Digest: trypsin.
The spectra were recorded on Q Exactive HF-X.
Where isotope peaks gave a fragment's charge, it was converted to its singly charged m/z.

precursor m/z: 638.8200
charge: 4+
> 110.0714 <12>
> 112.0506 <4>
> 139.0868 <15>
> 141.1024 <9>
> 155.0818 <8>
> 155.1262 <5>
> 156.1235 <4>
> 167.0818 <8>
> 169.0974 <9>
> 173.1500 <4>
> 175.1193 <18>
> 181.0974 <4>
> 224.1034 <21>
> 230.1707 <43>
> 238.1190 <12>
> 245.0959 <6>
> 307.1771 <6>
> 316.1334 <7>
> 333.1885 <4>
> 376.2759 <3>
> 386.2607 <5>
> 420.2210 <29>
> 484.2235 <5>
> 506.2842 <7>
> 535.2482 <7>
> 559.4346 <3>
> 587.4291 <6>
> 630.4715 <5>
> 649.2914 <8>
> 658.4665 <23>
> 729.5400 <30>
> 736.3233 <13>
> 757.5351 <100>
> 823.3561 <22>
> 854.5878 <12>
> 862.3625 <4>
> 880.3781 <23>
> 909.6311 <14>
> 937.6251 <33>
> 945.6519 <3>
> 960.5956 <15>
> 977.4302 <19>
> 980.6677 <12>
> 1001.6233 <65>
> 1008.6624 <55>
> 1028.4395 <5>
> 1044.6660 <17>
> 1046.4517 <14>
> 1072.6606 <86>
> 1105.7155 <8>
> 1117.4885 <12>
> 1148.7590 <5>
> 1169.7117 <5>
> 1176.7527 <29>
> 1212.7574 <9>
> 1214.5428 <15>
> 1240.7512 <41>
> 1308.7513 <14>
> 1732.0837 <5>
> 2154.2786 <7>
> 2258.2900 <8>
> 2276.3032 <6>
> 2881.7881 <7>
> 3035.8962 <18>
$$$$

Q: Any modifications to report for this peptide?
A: Yes (a TMT 6/10/11-plex tag on the N-terminus, a TMT 6/10/11-plex tag on K1, oxidation on M5 and phosphorylation on S11).

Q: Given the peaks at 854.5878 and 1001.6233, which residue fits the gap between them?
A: The peaks are 147.0355 apart, matching methionine (M) with oxidation with residue mass 147.0354.

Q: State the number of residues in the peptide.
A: The peptide has 21 residues.

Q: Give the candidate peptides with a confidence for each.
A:
- [TMT6plex]-K[TMT6plex]AVPM[Oxidation]APAPAS[Phospho]PGSSNDSSAR (99%)

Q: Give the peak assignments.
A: [(175.1193, "y_1"), (333.1885, "y_3"), (420.2210, "y_4"), (535.2482, "y_5"), (649.2914, "y_6"), (736.3233, "y_7"), (823.3561, "y_8"), (880.3781, "y_9"), (977.4302, "y_10"), (587.4291, "b_1"), (658.4665, "b_2"), (757.5351, "b_3"), (854.5878, "b_4"), (1001.6233, "b_5"), (1072.6606, "b_6"), (1169.7117, "b_7"), (1240.7512, "b_8"), (862.3625, "y_9-H2O"), (1046.4517, "y_11-H3PO4"), (1117.4885, "y_12-H3PO4"), (1214.5428, "y_13-H3PO4"), (937.6251, "b_5-CH4SO"), (1008.6624, "b_6-CH4SO"), (1105.7155, "b_7-CH4SO"), (1176.7527, "b_8-CH4SO"), (559.4346, "a_1"), (630.4715, "a_2"), (729.5400, "a_3"), (1044.6660, "a_6"), (1212.7574, "a_8"), (141.1024, "AP-CO internal"), (155.0818, "PG internal"), (169.0974, "AP internal"), (245.0959, "PM[Oxidation] internal"), (316.1334, "PM[Oxidation]A internal"), (484.2235, "PM[Oxidation]APA internal"), (230.1707, "intact tag")]

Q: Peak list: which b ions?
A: b1, b2, b3, b4, b5, b6, b7 and b8.

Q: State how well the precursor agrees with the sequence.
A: From the calculated m/z, 638.8200, an error of +0.1 ppm follows.